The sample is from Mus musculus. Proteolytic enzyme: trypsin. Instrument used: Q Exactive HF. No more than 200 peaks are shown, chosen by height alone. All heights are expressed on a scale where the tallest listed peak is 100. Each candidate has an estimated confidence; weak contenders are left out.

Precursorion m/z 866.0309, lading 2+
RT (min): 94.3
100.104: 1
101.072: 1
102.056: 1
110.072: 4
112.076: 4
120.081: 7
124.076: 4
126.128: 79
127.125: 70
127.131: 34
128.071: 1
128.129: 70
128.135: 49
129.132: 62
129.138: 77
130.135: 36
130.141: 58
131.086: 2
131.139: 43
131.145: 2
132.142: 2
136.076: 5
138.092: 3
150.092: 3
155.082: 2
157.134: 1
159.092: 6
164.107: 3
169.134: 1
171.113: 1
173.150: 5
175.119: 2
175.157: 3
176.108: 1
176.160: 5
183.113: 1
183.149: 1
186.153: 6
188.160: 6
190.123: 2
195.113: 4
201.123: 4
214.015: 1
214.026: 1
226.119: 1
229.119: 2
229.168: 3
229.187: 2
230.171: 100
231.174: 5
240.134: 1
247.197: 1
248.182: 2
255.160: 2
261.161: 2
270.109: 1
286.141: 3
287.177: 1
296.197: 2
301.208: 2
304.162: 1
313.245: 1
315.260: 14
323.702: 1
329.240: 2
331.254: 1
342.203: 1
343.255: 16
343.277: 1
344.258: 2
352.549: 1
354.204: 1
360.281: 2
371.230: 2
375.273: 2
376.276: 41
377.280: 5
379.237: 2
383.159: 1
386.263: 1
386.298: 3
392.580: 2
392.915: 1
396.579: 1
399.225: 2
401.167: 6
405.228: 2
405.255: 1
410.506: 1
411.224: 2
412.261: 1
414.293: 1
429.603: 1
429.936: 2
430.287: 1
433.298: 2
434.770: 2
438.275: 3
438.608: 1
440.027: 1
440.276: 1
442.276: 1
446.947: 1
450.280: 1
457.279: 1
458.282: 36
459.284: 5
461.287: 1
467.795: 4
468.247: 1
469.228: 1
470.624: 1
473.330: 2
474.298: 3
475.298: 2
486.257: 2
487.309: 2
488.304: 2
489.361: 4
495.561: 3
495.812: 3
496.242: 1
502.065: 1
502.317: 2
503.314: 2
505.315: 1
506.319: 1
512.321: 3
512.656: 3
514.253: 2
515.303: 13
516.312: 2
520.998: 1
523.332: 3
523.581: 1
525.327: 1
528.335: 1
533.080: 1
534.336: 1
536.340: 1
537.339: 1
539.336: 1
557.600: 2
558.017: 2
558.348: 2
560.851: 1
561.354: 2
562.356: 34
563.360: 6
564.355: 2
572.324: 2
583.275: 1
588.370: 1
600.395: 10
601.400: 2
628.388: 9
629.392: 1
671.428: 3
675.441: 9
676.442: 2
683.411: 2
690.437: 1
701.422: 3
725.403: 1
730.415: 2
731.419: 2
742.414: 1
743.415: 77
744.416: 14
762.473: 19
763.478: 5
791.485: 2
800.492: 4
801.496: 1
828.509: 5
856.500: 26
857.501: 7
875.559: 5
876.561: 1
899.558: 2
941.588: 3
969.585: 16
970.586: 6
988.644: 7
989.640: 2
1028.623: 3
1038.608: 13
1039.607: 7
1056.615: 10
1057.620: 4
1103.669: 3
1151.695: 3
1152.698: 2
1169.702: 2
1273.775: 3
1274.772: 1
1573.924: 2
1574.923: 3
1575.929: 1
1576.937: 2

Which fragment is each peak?
376.276: y1 | 562.356: y2 | 675.441: y3 | 762.473: y4 | 875.559: y5 | 988.644: y6 | 1103.669: y7 | 1273.775: y9 | 343.255: b1 | 458.282: b2 | 515.303: b3 | 628.388: b4 | 743.415: b5 | 856.500: b6 | 969.585: b7 | 1056.615: b8 | 1169.702: b9 | 440.276: b2-H2O | 725.403: b5-H2O | 1038.608: b8-H2O | 1151.695: b9-H2O | 315.260: a1 | 430.287: a2 | 487.309: a3 | 600.395: a4 | 828.509: a6 | 941.588: a7 | 1028.623: a8 | 171.113: internal GL | 183.113: internal IS-H2O | 201.123: internal IS | 229.119: internal LD | 286.141: internal DGL | 342.203: internal LDL | 399.225: internal GLDL | 401.167: internal DGLD | 159.092: imm. W | 230.171: cleaved tag | 126.128: reporter ion | 127.125: reporter ion | 127.131: reporter ion | 128.129: reporter ion | 128.135: reporter ion | 129.132: reporter ion | 129.138: reporter ion | 130.135: reporter ion | 130.141: reporter ion | 131.139: reporter ion | 131.145: reporter ion | 132.142: reporter ion+i | 231.174: cleaved tag+i | 344.258: b1+i | 377.280: y1+i | 459.284: b2+i | 563.360: y2+i | 601.400: a4+i | 629.392: b4+i | 676.442: y3+i | 744.416: b5+i | 763.478: y4+i | 857.501: b6+i | 876.561: y5+i | 970.586: b7+i | 989.640: y6+i | 1039.607: b8-H2O+i | 1057.620: b8+i | 1152.698: b9-H2O+i | 1274.772: y9+i

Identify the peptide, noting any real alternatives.
(+229.16)-LDGLDLISIWK(+229.16)
Estimated probability: 99%
Close rivals: none close